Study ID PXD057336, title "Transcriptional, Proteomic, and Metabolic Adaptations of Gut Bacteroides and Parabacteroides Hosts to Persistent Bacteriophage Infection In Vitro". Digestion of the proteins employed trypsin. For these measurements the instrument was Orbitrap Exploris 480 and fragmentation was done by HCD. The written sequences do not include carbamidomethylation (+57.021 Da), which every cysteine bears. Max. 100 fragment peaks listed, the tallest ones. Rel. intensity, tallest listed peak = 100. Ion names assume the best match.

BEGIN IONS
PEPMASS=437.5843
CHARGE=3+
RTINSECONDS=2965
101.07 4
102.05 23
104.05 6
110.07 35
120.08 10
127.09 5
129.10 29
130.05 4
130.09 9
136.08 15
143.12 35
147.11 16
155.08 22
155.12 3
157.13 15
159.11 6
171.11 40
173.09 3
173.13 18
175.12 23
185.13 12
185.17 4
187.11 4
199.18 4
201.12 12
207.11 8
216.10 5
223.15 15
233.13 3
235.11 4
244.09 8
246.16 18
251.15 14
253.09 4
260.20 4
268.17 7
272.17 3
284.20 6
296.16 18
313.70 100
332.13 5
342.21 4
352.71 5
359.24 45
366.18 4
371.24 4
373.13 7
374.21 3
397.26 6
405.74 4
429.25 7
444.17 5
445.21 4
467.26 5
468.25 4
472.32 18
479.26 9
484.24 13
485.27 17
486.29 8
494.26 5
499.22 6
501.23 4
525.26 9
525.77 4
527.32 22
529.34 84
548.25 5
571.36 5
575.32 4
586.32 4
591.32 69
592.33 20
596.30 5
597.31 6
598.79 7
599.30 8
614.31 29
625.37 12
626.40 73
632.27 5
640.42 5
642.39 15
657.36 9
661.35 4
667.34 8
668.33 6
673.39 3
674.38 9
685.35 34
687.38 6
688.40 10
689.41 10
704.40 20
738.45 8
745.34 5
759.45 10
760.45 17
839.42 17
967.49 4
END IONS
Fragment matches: y1 +R = 175.12 | y2 +A = 246.16 | y3 +L = 359.24 | y4 +I = 472.32 | y5 +G = 529.34 | y6 +P = 626.40 | y6^2+ = 313.70 | b4 = 485.27 | b5 +E = 614.31 | b6 +A = 685.35 | b8 +PG = 839.42 | y3-NH3 = 342.21 | b4-H2O = 467.26 | b4-NH3 = 468.25 | b5-H2O = 596.30 | b6-H2O = 667.34 | b6-NH3 = 668.33 | a6 = 657.36 | PGI internal = 268.17 | NEE internal = 373.13 | NEEA internal = 444.17 | imm E = 102.05
Top candidate: KLNEEAPGILAR
Confidence: near certain
Mods: none
Chemical formula: C57H99N17O18
Error: -3.3 ppm
Share of listed intensity explained: 41%
Bonds covered: 8 of 11
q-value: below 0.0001
Protein's organism: Bacteroides intestinalis